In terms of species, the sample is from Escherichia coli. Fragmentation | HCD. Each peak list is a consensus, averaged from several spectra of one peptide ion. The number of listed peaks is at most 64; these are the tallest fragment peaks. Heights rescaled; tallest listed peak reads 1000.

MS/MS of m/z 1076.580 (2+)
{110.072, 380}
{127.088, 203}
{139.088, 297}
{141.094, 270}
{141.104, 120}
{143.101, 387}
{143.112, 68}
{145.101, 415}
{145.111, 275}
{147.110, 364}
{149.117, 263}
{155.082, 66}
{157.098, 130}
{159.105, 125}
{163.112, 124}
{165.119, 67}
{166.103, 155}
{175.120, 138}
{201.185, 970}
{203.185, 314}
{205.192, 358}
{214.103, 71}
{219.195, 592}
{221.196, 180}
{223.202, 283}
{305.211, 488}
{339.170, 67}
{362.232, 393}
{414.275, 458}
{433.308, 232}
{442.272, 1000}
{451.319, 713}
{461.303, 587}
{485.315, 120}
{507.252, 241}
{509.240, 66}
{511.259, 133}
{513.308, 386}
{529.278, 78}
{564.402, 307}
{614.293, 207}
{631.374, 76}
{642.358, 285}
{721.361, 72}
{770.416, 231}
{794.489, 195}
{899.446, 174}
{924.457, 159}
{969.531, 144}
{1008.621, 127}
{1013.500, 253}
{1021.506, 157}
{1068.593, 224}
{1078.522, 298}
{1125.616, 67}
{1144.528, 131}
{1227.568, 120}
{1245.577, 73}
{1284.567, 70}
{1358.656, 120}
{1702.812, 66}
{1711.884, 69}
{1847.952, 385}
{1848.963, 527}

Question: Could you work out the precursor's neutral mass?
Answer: 2151.145 Da, obtained as 2 × (m/z − 1.00728).

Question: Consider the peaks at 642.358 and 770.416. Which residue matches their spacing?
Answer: Subtraction gives 128.058, which matches the residue mass of glutamine (Q) (128.059).

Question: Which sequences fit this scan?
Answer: [+304.2054]-HAEQENMTLTELK[+304.2054] [99%]

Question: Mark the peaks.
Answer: 442.27 b1, 451.32 y1, 305.21 tag ion, 414.28 a1, 513.31 b2, 110.07 Imm-H, 564.40 y2, 642.36 b3, 1013.50 b6, 507.25 b6++, 433.31 y1-H2O, 770.42 b4, 614.29 b8-H2O++, 794.49 y4, 899.45 b5, 1144.53 b7, 1008.62 y6, 1227.57 b8-H2O, 485.32 a2, 1358.66 b9, 1245.58 b8, 721.36 b10-H2O++

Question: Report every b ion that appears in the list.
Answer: b1, b2, b3, b4, b5, b6, b7, b8 and b9.

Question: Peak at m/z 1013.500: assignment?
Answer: For m/z 1013.500, the assignment is b6: the first 6 residues (HAEQEN), charge 1+.

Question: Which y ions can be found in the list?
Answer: y1, y2, y4 and y6.